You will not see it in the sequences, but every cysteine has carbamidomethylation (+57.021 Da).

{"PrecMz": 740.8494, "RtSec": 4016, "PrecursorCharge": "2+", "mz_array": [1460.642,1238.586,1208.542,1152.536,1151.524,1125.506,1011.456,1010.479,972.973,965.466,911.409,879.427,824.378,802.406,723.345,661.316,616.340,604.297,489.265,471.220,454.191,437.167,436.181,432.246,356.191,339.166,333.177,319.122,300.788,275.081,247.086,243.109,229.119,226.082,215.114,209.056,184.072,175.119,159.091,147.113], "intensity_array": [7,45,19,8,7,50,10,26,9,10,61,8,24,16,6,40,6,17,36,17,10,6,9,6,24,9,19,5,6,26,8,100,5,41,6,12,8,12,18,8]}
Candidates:
1. NQLDVSYGDGVGEK (prob. 99%)
PTMs: none
Calculated monoisotopic mass: 1479.6842 Da
Intensity explained: 71%
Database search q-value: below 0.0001
Protein's organism: Rattus norvegicus
Order taken from the database: N1-Q2, G12-E13
Labelled peaks: 243.11 [b_2], 911.41 [y_9], 1125.51 [y_11], 1238.59 [y_12], 226.08 [b_2-NH3], 661.32 [y_7], 489.27 [y_5], 1010.48 [y_10], 824.38 [y_8], 356.19 [b_3], 333.18 [y_3], 471.22 [b_4], 604.30 [y_6], 454.19 [b_4-NH3], 339.17 [b_3-NH3], 147.11 [y_1], 432.25 [y_4], 215.11 [a_2], 229.12 [internal LD]

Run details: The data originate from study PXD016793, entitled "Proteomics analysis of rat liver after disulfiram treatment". The sample was obtained from Rattus norvegicus. Sample details: strain: Sprague-Dawley; material: liver; treatment: disulfiram; dose: 100 mg/kg body weight; medium: standard diet; time: 12 weeks. The proteins underwent trypsin digestion. The peptide ions were fragmented by HCD; the mass spectrometer was Q Exactive.